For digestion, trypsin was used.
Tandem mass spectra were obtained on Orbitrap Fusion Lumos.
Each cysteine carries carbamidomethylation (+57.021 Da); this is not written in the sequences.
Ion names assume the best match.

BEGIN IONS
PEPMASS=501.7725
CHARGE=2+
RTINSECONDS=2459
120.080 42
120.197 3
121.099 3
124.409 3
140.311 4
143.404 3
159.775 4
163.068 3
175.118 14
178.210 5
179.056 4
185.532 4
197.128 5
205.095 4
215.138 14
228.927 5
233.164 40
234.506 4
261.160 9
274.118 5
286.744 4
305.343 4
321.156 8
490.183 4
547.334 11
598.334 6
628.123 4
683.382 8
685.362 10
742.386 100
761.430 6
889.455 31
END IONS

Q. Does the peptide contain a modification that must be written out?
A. No, none to report.

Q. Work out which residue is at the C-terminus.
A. Arginine [R].

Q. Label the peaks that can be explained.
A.
120.080 F immonium
175.118 y1
205.095 internal FG
233.164 a2
261.160 b2
321.156 y2-NH3
598.334 y4
685.362 y5
742.386 y6
889.455 y7

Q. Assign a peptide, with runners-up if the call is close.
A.
1. LFGSFIYR 99%

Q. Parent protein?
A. RemB (remB, A5FJC9), residues 661 to 668.

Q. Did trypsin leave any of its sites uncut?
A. It has none.

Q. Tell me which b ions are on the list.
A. b2.